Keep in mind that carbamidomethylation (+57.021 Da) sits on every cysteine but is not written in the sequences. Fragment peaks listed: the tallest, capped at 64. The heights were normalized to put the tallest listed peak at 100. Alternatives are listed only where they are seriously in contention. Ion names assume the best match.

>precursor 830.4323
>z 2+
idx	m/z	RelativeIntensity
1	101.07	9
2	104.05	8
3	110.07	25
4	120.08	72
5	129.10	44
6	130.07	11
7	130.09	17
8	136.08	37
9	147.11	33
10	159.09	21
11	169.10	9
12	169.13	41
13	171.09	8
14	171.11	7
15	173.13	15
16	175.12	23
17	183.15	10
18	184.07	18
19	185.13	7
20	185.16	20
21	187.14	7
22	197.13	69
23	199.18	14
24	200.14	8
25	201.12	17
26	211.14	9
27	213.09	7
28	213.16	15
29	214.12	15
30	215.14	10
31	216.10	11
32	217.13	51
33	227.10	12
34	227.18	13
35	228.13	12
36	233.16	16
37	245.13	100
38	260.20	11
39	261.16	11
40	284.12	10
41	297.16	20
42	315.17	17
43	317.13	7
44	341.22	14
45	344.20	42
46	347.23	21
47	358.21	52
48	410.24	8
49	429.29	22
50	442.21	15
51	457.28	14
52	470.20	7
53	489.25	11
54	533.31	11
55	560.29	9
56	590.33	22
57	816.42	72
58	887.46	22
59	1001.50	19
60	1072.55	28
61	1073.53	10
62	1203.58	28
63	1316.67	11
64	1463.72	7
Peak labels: 147.11 -> y1+; 260.20 -> y2+; 347.23 -> y3+; 533.31 -> y4+; 590.33 -> y5+; 816.42 -> y7+; 887.46 -> y8+; 1001.50 -> y9+; 1072.55 -> y10+; 1203.58 -> y11+; 1316.67 -> y12+; 197.13 -> b2+; 344.20 -> b3+; 457.28 -> b4+; 129.10 -> y1-H2O+; 130.09 -> y1-NH3+; 169.13 -> a2+; 429.29 -> a4+; 169.10 -> AP internal; 173.13 -> SL-CO internal; 201.12 -> SL internal; 217.13 -> PF-CO internal; 227.10 -> PE internal; 233.16 -> FI-CO internal; 245.13 -> PF internal; 261.16 -> FI internal; 284.12 -> PEG internal; 317.13 -> MAN internal; 358.21 -> PFI internal; 470.20 -> PEGW internal; 489.25 -> PFIM internal; 560.29 -> PFIMA internal; 104.05 -> Imm-M; 120.08 -> Imm-F; 159.09 -> Imm-W
Assignment: VPFIMANAPEGWSLK
Posterior probability: 0.99
PTMs: none
Formula: C78H118N18O20S
Share of listed intensity explained: 71%
Protein match: 2,3-bisphosphoglycerate-independent phosphoglycerate mutase (emp-6, Q7S5B2)
Protein's organism: Neurospora crassa

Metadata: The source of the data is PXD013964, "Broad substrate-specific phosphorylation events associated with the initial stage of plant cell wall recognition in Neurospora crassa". The sample originates from Neurospora crassa. Sample conditions: strain: FGSC 2489; genotype: wild type; medium: Vogel's salts, pre-grown on 2% sucrose; treatment: glucomannodextrins; dose: 2 mM; time: 2 minute. The enzyme used for digestion was trypsin. The measurements were made on Q Exactive.